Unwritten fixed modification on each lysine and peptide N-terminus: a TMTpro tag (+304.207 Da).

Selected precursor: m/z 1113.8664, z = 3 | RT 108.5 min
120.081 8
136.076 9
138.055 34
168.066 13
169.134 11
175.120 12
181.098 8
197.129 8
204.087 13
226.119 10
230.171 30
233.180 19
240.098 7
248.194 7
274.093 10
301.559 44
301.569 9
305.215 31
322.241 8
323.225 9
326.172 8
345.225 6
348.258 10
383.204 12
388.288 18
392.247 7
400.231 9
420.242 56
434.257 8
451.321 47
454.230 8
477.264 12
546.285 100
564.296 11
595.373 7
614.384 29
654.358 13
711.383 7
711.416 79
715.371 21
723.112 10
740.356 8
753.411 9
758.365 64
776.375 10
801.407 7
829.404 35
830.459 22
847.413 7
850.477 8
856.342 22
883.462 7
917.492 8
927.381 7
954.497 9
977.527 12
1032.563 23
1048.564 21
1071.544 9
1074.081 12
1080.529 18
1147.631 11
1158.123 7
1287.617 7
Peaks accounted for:
546.285: b3-H3PO4
758.365: b5-H3PO4
420.242: b1
451.321: y1
829.404: b6-H3PO4
305.215: tag ion
614.384: y2
1032.563: y12 2+
830.459: y4
856.342: b5
1048.564: y6
1074.081: y13-H3PO4 2+
977.527: y5
477.264: b2
1147.631: y7
136.076: imm Y
917.492: int(PEKEE)
120.081: imm F
392.247: a1
927.381: b6
1158.123: y15-H3PO4 2+
Leading candidate: DGS(ph)PDAPAT(ph)PEKEEVAFSEYK
Probability correct: 99%
Modified residues: phosphorylation on S3 and phosphorylation on T9
Cleavages seen: 11 of 20
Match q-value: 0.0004

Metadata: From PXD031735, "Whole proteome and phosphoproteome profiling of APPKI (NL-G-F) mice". Material from Mus musculus was analysed. The sample: material: brain. Peptides were generated by digestion with trypsin. Instrument: Q Exactive HF (fragmentation by HCD).